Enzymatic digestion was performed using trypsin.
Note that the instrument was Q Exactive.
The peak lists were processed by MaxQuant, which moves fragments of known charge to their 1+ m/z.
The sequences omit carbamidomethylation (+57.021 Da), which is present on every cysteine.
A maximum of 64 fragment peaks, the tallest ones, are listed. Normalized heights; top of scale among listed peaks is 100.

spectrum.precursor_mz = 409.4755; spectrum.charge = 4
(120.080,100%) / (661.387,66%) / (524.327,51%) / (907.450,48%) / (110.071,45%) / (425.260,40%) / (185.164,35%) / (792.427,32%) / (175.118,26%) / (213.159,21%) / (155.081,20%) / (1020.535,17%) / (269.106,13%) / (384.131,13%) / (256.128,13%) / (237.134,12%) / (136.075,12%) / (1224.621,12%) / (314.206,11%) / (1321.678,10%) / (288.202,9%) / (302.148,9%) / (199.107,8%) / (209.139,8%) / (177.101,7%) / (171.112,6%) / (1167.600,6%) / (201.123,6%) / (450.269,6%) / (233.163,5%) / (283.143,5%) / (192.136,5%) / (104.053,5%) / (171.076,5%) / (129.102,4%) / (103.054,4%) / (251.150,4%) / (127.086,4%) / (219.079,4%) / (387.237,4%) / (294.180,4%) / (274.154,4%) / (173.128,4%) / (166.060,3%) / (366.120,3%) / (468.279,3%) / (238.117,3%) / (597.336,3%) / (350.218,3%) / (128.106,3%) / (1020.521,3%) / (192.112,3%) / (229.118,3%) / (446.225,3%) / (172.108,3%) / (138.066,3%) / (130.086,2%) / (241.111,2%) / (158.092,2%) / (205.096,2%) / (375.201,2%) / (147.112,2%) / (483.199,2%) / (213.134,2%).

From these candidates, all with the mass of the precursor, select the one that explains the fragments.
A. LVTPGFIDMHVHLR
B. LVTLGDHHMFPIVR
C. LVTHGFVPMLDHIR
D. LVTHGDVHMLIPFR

Answer: A
b and y ions matched to peaks: 15 for A, 4 for B, 7 for C and 4 for D.

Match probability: 99%
Peaks accounted for:
| m/z | ion |
|---|---|
| 104.05 | M immonium |
| 110.07 | H immonium |
| 120.08 | F immonium |
| 127.09 | internal PG-CO |
| 155.08 | internal PG |
| 158.09 | y1-NH3 |
| 171.11 | internal TP-CO |
| 173.13 | internal VT-CO |
| 175.12 | y1 |
| 177.10 | internal GF-CO |
| 185.16 | a2 |
| 199.11 | internal TP |
| 201.12 | internal VT |
| 205.10 | internal GF |
| 209.14 | internal HV-CO |
| 213.13 | y3++ |
| 213.16 | b2 |
| 229.12 | internal ID |
| 237.13 | internal HV |
| 238.12 | internal TPG-H2O |
| 241.11 | internal MH-CO |
| 251.15 | internal HL |
| 256.13 | internal TPG |
| 269.11 | internal MH |
| 288.20 | y2 |
| 302.15 | internal PGF |
| 314.21 | b3 |
| 350.22 | internal VHL |
| 384.13 | internal DMH |
| 425.26 | y3 |
| 450.27 | b5-H2O |
| 468.28 | b5 |
| 483.20 | internal DMHV |
| 524.33 | y4 |
| 597.34 | b6-H2O |
| 661.39 | y5 |
| 792.43 | y6 |
| 907.45 | y7 |
| 1020.54 | y8 |
| 1167.60 | y9 |
| 1224.62 | y10 |
| 1321.68 | y11 |